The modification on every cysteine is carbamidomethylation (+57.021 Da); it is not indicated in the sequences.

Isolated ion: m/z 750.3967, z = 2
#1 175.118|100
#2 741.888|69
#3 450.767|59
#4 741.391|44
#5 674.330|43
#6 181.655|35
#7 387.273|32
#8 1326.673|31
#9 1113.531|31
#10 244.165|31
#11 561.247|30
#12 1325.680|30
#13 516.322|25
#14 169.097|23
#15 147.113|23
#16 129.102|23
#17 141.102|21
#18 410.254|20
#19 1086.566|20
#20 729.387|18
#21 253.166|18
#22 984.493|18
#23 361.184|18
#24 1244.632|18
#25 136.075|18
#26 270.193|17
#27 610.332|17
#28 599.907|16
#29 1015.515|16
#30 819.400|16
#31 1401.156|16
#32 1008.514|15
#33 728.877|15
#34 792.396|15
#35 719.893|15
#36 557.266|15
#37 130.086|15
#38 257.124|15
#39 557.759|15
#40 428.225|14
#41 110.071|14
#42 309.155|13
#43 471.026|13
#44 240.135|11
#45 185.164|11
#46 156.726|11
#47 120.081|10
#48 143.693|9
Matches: {"PAASASDRVEELVR": "secure, 98%"}
Theoretical neutral mass: 1498.7740 Da | Error: +3.2 ppm | Explained intensity: 48% | Bond coverage: 7 of 13 | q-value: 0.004 | Protein match: Peptidase M20 domain-containing protein 2 (amiB1, L7N690) | Neutral mass: 1498.779 Da | Residues the ladder does not order: P1-A2, S4-D7, R8-V9, L12-V13
Fragment ions: 141.102 = a(2) | 169.097 = b(2) | 175.118 = y(1) | 240.135 = b(3) | 309.155 = b(4)-H2O | 387.273 = y(3) | 428.225 = b(9)^2 | 450.767 = y(7)^2 | 516.322 = y(4) | 557.266 = b(11)^2 | 741.391 = parent-H2O^2 | 741.888 = parent-NH3^2 | 984.493 = b(10) | 1113.531 = b(11) | 1325.680 = b(13) | 1326.673 = b(13) 13C

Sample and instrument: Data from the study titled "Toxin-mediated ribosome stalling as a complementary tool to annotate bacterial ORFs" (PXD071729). Sample species: Mycobacterium tuberculosis H37Rv. Peptides were produced with trypsin as the protease. Acquisition was done on Orbitrap Eclipse.